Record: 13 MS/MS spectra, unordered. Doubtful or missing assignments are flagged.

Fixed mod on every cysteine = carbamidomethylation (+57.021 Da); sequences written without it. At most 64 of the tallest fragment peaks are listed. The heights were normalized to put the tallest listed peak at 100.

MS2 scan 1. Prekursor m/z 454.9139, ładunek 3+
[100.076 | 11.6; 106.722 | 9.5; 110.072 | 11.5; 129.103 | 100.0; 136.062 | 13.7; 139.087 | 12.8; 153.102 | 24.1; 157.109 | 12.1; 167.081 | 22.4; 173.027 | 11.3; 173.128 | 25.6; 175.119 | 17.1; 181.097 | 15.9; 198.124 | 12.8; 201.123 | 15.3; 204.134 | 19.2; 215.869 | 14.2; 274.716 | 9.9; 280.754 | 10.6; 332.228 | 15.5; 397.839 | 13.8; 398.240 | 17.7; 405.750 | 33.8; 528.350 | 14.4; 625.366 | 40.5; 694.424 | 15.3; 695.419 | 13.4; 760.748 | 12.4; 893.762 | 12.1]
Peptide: no reliable match

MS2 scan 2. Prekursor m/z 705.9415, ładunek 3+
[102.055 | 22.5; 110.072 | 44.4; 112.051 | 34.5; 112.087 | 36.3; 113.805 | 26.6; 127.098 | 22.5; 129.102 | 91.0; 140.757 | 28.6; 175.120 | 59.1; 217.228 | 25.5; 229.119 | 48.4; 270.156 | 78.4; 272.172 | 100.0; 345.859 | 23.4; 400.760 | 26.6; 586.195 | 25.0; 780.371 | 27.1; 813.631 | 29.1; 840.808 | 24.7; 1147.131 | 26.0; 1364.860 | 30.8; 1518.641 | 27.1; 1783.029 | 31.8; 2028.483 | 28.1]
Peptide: no confident match

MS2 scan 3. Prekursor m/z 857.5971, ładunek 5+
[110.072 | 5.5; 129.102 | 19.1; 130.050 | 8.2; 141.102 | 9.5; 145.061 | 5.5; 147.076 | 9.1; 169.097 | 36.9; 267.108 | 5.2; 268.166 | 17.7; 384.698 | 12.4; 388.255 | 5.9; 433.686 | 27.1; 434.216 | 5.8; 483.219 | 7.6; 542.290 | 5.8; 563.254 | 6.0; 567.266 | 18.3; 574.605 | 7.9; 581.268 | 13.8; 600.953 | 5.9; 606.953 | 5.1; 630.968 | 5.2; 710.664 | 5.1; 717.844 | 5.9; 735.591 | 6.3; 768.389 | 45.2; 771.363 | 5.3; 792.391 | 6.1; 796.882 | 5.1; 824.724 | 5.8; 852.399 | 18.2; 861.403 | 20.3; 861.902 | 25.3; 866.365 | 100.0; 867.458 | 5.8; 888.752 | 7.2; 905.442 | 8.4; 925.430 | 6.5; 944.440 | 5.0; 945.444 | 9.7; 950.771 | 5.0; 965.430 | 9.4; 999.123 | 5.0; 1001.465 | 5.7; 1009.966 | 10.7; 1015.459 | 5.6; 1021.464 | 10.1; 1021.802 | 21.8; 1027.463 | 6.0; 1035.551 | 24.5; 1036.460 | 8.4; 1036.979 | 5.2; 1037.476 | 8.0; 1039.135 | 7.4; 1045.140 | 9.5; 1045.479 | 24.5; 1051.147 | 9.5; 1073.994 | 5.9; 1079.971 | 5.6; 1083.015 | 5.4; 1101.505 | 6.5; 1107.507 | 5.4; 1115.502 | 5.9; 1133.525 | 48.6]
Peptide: none found

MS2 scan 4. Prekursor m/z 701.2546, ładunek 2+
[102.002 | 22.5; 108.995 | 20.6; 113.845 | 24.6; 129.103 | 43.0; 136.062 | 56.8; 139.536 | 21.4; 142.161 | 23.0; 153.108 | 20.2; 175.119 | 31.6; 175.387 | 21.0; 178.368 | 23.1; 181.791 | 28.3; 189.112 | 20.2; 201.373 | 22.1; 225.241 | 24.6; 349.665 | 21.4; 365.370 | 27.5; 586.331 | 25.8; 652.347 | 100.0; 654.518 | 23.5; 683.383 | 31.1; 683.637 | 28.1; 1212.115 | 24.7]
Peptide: unidentified

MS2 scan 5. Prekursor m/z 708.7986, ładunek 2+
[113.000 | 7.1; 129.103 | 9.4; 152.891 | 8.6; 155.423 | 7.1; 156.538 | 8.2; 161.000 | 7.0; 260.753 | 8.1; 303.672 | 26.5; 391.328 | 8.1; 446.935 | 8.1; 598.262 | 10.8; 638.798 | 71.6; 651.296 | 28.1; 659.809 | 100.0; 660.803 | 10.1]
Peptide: unidentified

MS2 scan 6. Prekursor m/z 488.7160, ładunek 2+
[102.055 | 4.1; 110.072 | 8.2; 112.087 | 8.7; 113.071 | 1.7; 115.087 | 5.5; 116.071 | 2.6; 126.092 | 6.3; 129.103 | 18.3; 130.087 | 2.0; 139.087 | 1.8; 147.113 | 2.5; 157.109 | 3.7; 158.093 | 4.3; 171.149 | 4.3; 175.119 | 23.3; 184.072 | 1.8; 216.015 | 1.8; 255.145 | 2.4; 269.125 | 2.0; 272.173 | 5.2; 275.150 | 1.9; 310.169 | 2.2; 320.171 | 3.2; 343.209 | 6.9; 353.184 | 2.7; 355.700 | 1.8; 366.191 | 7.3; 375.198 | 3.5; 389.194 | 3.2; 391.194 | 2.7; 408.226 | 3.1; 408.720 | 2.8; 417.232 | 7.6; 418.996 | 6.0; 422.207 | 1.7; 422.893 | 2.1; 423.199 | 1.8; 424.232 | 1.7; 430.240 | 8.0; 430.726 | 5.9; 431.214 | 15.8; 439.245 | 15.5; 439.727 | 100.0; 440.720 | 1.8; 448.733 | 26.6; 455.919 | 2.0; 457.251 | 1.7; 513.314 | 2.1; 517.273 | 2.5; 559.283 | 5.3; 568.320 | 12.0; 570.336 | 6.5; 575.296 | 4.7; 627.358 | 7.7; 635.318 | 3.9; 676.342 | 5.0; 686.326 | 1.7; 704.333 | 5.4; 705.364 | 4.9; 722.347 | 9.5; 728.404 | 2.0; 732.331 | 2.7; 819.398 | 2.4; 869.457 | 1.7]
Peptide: RYS(+79.97)VSER, 90%
Formula: C37H62N13O16P
Cleavages seen: 3 of 6
Marked peaks: 102.055 imm. E, 112.087 imm. R-NH3, 157.109 y1-H2O+, 158.093 y1-NH3+, 175.119 y1+, 320.171 b2+, 389.194 b3-H3PO4+, 391.194 y3+, 439.727 parent-H3PO4++, 559.283 y5-H3PO4+, 575.296 b5-H3PO4+, 704.333 b6-H3PO4+, 722.347 y6-H3PO4+

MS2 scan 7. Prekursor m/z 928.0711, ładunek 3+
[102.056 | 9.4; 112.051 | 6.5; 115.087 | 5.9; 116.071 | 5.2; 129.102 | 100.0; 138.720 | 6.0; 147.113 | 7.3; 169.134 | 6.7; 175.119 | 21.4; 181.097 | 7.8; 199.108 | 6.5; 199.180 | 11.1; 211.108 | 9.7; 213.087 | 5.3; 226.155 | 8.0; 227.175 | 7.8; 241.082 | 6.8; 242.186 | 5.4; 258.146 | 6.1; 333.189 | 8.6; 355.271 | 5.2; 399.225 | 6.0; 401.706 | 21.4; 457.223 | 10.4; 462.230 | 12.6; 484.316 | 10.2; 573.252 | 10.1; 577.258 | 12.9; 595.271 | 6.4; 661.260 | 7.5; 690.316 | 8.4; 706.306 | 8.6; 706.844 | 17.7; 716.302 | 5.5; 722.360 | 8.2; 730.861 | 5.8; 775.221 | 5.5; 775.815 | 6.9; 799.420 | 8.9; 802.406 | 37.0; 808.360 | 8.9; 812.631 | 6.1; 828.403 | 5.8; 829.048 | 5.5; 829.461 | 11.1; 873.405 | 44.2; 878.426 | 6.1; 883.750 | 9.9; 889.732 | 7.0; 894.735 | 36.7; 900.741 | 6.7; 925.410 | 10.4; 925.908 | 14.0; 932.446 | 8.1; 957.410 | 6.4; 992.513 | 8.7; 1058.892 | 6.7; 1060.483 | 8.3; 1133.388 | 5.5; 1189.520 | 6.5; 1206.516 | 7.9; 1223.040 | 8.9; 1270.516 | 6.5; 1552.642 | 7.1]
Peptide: not identified

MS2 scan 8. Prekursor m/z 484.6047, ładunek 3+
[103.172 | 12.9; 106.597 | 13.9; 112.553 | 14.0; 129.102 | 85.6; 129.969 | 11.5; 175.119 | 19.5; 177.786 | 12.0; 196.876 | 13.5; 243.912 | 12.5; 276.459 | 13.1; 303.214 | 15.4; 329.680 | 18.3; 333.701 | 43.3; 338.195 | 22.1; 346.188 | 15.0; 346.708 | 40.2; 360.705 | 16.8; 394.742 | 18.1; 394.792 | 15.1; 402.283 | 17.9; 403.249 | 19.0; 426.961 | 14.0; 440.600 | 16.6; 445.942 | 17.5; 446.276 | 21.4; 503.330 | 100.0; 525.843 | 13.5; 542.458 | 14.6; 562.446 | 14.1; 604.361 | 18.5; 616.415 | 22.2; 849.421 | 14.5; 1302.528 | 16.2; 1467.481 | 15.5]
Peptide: unidentified

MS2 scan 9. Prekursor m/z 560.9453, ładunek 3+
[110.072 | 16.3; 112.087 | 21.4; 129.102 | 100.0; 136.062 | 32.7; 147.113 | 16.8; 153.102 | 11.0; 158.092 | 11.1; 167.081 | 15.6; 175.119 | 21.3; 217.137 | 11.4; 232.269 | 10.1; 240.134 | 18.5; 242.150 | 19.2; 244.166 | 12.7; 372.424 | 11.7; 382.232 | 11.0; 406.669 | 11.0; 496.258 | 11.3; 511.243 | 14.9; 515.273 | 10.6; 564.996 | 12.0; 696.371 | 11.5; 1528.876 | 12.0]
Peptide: unassigned

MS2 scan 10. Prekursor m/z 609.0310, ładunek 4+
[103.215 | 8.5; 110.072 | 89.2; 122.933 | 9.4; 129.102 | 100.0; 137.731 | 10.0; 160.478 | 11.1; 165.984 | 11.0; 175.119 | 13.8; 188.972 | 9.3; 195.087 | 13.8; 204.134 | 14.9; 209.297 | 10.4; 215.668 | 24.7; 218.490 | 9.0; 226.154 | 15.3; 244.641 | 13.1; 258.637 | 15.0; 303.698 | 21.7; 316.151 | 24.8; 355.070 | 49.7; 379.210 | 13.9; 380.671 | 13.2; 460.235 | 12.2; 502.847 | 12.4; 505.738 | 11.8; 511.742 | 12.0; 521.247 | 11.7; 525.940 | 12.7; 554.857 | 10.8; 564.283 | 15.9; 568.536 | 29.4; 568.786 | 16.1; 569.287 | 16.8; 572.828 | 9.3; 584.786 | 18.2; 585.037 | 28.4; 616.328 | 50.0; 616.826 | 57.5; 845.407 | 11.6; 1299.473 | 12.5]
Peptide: unknown

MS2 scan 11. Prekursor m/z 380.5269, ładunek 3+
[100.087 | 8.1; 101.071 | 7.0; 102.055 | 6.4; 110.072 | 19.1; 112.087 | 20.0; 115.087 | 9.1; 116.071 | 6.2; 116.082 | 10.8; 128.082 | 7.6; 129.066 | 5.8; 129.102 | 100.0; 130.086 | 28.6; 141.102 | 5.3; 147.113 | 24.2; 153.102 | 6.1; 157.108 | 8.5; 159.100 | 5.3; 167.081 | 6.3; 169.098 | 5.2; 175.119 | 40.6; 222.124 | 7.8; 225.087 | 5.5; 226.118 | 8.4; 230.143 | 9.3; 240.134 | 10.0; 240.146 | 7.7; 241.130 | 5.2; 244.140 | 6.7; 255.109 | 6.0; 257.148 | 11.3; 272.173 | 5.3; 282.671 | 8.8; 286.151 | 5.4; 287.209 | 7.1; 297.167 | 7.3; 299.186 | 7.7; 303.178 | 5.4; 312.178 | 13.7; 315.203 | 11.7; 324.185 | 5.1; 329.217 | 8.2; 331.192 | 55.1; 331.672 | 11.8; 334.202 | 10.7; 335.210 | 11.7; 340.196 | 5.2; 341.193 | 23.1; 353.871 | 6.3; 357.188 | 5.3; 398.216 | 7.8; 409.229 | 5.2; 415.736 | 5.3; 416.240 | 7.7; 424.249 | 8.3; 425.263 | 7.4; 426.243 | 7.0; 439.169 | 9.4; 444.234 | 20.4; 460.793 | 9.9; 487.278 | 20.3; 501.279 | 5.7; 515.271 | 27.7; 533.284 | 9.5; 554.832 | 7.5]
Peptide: no peptide assigned

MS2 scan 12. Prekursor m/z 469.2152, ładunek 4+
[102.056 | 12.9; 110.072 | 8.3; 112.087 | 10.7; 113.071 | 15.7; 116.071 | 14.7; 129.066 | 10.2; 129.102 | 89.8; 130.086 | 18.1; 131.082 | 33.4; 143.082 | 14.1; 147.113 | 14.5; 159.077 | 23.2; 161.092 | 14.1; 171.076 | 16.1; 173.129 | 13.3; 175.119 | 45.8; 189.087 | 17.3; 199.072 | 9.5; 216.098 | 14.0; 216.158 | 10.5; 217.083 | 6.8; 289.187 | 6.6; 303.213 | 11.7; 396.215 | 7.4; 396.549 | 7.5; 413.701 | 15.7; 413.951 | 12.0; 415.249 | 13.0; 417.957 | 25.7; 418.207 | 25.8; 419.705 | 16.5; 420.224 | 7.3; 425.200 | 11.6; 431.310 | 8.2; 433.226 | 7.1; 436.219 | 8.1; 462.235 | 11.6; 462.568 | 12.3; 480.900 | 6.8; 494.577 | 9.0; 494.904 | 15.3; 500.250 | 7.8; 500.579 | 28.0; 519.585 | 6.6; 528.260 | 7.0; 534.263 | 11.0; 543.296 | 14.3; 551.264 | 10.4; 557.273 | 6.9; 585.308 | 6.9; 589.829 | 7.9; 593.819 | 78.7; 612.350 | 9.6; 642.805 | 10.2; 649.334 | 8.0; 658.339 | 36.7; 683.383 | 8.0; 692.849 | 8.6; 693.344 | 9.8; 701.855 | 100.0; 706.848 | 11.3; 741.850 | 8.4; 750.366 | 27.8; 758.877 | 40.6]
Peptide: ASTNSETNRGES(+79.97)EKKR, 85%; alternatively ASTNSET(+79.97)NRGESEKKR, 10%
Formula: C69H121N26O33P
Cleavages seen: 5 of 15
Protein match: Myelin basic protein (MBP, P02686)
Taxon: Homo sapiens
Marked peaks, assuming the first: 102.056 imm. E, 112.087 imm. R-NH3, 131.082 a2+, 159.077 b2+, 175.119 y1+, 216.158 y3++, 303.213 y2+, 431.310 y3+, 543.296 y9-H3PO4++, 593.819 y10-H3PO4++, 642.805 y10++, 658.339 y11-H3PO4++, 701.855 y12-H3PO4++, 758.877 y13-H3PO4++

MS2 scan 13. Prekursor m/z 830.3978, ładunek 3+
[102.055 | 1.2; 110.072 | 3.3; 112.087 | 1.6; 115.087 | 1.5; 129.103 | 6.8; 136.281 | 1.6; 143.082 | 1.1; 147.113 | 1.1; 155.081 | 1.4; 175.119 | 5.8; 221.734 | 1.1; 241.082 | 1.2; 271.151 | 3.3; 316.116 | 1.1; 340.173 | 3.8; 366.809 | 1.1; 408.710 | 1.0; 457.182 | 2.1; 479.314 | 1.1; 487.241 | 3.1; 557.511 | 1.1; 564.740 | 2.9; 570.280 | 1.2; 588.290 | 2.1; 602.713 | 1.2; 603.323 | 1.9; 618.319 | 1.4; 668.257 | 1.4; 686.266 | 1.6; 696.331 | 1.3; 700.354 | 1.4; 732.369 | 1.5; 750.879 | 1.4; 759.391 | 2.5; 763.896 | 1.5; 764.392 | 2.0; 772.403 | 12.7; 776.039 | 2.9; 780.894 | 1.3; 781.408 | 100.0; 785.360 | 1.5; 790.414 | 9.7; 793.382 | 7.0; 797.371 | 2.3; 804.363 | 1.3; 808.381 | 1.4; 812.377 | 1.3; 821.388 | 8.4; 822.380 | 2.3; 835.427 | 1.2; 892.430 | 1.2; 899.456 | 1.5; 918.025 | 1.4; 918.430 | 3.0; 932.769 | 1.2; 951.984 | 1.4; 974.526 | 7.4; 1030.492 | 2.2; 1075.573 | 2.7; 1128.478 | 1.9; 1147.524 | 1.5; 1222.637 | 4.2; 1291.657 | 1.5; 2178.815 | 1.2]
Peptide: unassigned

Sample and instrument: The origin of the sample is Homo sapiens. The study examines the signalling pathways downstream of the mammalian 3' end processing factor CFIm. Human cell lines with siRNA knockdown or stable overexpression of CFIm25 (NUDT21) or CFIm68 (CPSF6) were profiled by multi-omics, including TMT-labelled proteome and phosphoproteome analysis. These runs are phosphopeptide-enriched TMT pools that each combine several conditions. Data were collected on Q Exactive HF.